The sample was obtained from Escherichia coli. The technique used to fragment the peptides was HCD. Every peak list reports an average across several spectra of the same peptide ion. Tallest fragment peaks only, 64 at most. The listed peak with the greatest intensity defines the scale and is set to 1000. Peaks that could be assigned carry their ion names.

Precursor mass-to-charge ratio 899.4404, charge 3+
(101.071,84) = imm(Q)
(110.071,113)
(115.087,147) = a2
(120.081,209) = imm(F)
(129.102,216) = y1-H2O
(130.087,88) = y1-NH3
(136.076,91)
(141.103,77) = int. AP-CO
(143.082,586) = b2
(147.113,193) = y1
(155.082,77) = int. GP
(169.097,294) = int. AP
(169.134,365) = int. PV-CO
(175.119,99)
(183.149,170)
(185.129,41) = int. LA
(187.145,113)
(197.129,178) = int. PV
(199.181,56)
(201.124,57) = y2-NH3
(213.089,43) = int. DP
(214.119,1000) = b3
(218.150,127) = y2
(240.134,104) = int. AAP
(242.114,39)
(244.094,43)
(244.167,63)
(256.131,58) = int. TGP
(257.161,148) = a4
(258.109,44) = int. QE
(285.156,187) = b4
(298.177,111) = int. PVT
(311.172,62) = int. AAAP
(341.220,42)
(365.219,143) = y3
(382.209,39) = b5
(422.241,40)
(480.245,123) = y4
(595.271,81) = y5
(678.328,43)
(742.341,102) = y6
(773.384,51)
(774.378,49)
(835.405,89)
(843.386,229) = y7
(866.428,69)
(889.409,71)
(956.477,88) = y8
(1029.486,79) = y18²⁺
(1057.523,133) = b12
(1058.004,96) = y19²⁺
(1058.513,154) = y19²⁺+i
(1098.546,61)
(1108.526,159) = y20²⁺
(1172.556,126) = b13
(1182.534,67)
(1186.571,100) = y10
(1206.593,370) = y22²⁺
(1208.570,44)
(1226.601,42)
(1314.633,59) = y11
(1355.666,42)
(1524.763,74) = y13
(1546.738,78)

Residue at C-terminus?
K, lysine.

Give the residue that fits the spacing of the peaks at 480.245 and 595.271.
The gap comes to 115.026. The residue that fits is aspartate (D), residue mass 115.027.

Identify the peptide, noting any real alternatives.
AAAAPVTGPLADDPIQETITFDDFAK and a sodium ion in place of a proton (+21.982 Da), position not fixed by the fragments
Probability: 99%

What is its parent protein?
Methionine--tRNA ligase (metG, P00959), residues 553 to 578.

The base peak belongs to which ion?
Assignment for m/z 214.119: b3, i.e. the first 3 residues (AAA), charge 1+.

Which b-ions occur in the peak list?
b2, b3, b4, b5, b12 and b13.

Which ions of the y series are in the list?
y1, y2, y3, y4, y5, y6, y7, y8, y10, y11, y13, y18, y19, y20 and y22.